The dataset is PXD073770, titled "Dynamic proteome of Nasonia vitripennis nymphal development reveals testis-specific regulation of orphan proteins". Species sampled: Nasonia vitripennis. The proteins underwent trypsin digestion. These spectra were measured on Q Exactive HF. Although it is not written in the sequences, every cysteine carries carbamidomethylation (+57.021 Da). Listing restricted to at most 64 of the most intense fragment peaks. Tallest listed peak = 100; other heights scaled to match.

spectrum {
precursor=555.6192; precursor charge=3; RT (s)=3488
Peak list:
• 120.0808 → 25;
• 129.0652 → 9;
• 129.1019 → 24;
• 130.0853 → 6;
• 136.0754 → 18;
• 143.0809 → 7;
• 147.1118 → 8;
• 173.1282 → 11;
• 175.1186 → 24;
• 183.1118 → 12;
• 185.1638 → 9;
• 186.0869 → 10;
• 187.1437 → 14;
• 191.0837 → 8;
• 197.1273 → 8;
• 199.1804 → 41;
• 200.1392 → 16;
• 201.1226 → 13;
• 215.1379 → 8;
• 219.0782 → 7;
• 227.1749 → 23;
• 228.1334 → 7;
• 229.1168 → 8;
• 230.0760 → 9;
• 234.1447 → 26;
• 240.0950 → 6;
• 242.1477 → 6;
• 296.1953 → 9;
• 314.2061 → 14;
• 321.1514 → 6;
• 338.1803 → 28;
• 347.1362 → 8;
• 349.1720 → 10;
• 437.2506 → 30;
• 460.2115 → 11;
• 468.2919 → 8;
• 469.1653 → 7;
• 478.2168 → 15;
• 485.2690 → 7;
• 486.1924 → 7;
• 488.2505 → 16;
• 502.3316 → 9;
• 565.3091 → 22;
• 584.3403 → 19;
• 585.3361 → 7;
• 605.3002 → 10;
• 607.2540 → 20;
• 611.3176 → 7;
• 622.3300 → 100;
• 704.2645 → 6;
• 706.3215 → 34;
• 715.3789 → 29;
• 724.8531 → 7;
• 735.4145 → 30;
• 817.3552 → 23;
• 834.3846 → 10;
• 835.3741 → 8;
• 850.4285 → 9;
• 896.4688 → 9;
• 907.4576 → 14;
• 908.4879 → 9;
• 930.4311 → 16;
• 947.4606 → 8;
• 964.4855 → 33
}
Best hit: IISMQQGGDLGQVYR
Assignment confidence: secure
Could also be: none found
Molecular formula: C71H117N21O23S
Calculated monoisotopic mass: 1663.8352 Da
Share of listed intensity explained: 56%
Bond coverage: 11 of 14
Measured neutral mass: 1663.836 Da
Peak labels:
136.0754,immonium Y
173.1282,internal IS-CO
175.1186,y1
183.1118,internal IS-H2O
186.0869,internal QG
191.0837,internal SM-CO
199.1804,a2
200.1392,internal QV-CO
201.1226,internal IS
219.0782,internal SM
227.1749,b2
228.1334,internal QV
229.1168,internal DL
230.0760,internal GGD
296.1953,b3-H2O
314.2061,b3
321.1514,y2-NH3
338.1803,y2
347.1362,internal SMQ
437.2506,y3
565.3091,y4
605.3002,y5-NH3
622.3300,y5
735.4145,y6
850.4285,y7
907.4576,y8
930.4311,b9
947.4606,y9-NH3
964.4855,y9